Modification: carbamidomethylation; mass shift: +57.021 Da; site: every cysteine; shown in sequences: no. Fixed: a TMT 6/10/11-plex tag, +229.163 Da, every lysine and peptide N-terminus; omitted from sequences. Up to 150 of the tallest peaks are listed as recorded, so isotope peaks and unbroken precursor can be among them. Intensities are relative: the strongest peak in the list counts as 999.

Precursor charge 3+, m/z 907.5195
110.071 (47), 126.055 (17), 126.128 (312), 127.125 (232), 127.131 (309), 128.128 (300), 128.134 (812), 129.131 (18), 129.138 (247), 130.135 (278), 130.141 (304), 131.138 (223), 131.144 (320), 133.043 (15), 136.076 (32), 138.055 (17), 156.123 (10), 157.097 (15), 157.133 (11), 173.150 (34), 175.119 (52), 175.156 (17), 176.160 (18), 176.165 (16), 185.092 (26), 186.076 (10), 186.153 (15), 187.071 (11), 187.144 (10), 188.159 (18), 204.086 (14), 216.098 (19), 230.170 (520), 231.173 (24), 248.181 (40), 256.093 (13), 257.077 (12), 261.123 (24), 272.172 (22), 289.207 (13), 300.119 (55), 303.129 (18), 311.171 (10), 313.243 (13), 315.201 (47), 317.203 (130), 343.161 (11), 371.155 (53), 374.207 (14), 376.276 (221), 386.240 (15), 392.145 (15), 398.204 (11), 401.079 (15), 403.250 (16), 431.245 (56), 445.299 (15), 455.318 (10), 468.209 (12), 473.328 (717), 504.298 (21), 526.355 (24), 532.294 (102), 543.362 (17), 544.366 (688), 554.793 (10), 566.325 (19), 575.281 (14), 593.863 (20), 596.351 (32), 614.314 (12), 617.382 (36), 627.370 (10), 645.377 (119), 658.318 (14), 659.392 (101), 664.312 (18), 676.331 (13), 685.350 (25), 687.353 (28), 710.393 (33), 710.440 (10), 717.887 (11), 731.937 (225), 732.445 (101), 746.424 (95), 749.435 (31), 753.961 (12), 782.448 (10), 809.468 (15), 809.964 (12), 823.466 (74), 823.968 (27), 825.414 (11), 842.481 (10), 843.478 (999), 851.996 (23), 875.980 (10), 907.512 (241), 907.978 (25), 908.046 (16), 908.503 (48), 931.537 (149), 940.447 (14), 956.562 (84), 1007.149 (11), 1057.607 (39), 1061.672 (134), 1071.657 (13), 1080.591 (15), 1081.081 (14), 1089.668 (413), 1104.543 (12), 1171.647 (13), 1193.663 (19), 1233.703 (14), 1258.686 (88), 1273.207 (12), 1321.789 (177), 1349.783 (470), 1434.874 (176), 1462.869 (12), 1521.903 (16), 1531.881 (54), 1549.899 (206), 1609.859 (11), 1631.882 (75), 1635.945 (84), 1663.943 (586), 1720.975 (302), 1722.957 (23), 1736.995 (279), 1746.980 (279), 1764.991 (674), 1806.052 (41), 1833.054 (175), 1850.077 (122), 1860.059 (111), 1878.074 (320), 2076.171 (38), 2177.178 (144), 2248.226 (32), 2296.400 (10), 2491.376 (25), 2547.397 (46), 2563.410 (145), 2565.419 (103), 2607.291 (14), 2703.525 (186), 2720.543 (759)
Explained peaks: 376.276 (y1), 473.328 (y2), 544.366 (y3), 659.392 (y4), 746.424 (y5), 843.478 (y6), 956.562 (y7), 1057.607 (y8), 1171.647 (y9), 1258.686 (y10), 1631.882 (y13), 2076.171 (y15), 317.203 (b1), 431.245 (b2), 532.294 (b3), 645.377 (b4), 1089.668 (b6), 593.863 (b7++), 1349.783 (b8), 1462.869 (b9), 731.937 (b9++), 1549.899 (b10), 1663.943 (b11), 1764.991 (b12), 1878.074 (b13), 2177.178 (b16), 2248.226 (b17), 455.318 (y2-H2O), 526.355 (y3-H2O), 1193.663 (y18-H2O++), 627.370 (b4-H2O), 1071.657 (b6-H2O), 1531.881 (b10-H2O), 823.466 (b11-H2O++), 1746.980 (b12-H2O), 1860.059 (b13-H2O), 1080.591 (b16-NH3++), 289.207 (a1), 403.250 (a2), 504.298 (a3), 617.382 (a4), 1061.672 (a6), 1321.789 (a8), 1434.874 (a9), 1521.903 (a10), 1635.945 (a11), 1736.995 (a12), 1850.077 (a13), 2720.543 (prec), 157.097 (internal-PS-CO), 185.092 (internal-PS), 187.071 (internal-DA), 216.098 (internal-NT), 261.123 (internal-PY), 300.119 (internal-PSD), 303.129 (internal-SNT), 371.155 (internal-PSDA), 374.207 (internal-PYI), 445.299 (internal-SK), 468.209 (internal-PSDAP), 575.281 (internal-PYISN), 676.331 (internal-PYISNT), 136.076 (imm. Y), 230.170 (intact tag), 126.128 (tag reporter), 127.125 (tag reporter), 127.131 (tag reporter), 128.128 (tag reporter), 128.134 (tag reporter), 129.131 (tag reporter), 129.138 (tag reporter), 130.135 (tag reporter), 130.141 (tag reporter), 131.138 (tag reporter), 131.144 (tag reporter), 231.173 (intact tag iso1), 732.445 (b9++ iso1), 823.968 (b11-H2O++ iso1)
Best hit: SNTISKPYISNTLPSDAPK
Match confidence: 99%
Modifications: only the fixed ones; Calculated monoisotopic mass: 2719.5365 Da; Precursor error: +0.1 ppm; Explained intensity: 84%; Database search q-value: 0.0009; Protein: Cordon-bleu protein-like 1 (COBLL1, Q53SF7); Protein positions: 273-291; Organism: Homo sapiens; Neutral mass: 2719.537 Da; Stretches of unproven order: S5-K6

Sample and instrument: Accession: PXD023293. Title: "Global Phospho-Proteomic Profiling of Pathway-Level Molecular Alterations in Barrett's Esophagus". Species sampled: Homo sapiens. The enzyme used for digestion was trypsin. Data acquired on Q Exactive HF-X. Fragment m/z values are singly charged equivalents where a charge could be assigned, and as recorded otherwise.